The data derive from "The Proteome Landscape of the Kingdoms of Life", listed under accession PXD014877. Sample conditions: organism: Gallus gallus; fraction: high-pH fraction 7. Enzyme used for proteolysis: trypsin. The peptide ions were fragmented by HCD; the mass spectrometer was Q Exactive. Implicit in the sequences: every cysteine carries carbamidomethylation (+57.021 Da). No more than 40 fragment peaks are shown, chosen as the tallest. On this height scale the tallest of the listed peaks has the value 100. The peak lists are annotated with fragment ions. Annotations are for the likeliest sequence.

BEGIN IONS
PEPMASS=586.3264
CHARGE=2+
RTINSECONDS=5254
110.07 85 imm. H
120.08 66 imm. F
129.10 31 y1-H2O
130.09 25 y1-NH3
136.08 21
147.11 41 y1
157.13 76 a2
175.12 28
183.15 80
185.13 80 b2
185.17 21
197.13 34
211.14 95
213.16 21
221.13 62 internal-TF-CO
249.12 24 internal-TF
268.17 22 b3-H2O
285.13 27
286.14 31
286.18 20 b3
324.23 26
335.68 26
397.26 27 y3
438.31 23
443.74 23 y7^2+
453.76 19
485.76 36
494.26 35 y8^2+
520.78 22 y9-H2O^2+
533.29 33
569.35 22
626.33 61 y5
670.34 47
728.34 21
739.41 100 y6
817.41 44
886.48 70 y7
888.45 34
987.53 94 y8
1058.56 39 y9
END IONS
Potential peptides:
#1 IATFINDHIK	0.99
Mods: none
Molecular formula: C54H86N14O15
Theoretical neutral mass: 1170.6397 Da
Error: -1.2 ppm
Intensity explained: 59%
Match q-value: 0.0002
Source protein: S-formylglutathione hydrolase (ESD, A0A8V0XAV4)
Location: 252-261
Measured neutral mass: 1170.638 Da
Specificity: one end was not made by the enzyme
Order not shown by the fragments: N6-D7, H8-I9